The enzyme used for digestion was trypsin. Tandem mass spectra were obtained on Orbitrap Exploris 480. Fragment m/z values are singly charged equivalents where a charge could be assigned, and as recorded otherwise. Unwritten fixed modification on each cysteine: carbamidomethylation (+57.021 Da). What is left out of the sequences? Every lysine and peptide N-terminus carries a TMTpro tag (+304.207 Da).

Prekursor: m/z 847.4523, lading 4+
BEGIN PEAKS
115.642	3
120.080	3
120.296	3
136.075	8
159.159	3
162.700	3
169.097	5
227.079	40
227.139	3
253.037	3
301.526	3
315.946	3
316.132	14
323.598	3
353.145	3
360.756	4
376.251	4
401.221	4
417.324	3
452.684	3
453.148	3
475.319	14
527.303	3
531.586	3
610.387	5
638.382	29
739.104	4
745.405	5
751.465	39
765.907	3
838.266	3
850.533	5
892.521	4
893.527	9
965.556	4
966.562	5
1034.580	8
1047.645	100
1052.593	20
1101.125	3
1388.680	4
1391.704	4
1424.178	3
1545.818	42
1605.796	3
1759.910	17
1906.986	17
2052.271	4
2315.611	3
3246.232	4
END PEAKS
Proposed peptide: AVYIVDSPAM[Oxidation]LFDVGYYDPTELRK [99%]
Modified residues: oxidation on M10 | Precursor error: +1.1 ppm | Backbone bonds with an ion: 12 of 23 | Precursor neutral mass: 3385.780 Da | Order not shown by the fragments: P8-L11, D13-V14, G15-D18, P19-E21, L22-K24
Fragment assignments:
BEGIN PEAKS
115.642	3 ?
120.080	3 immonium F
120.296	3 ?
136.075	8 immonium Y
159.159	3 ?
162.700	3 ?
169.097	5 int(PA)
227.079	40 ?
227.139	3 ?
253.037	3 ?
301.526	3 ?
315.946	3 ?
316.132	14 int(PAM[Oxidation])
323.598	3 ?
353.145	3 ?
360.756	4 y3++
376.251	4 b1
401.221	4 ?
417.324	3 ?
452.684	3 ?
453.148	3 ?
475.319	14 b2
527.303	3 ?
531.586	3 ?
610.387	5 a3
638.382	29 b3
739.104	4 ?
745.405	5 ?
751.465	39 b4
765.907	3 ?
838.266	3 ?
850.533	5 b5
892.521	4 ?
893.527	9 ?
965.556	4 b6
966.562	5 ?
1034.580	8 b7-H2O
1047.645	100 y6
1052.593	20 b7
1101.125	3 ?
1388.680	4 ?
1391.704	4 ?
1424.178	3 ?
1545.818	42 y10
1605.796	3 ?
1759.910	17 y12
1906.986	17 y13
2052.271	4 ?
2315.611	3 ?
3246.232	4 ?
END PEAKS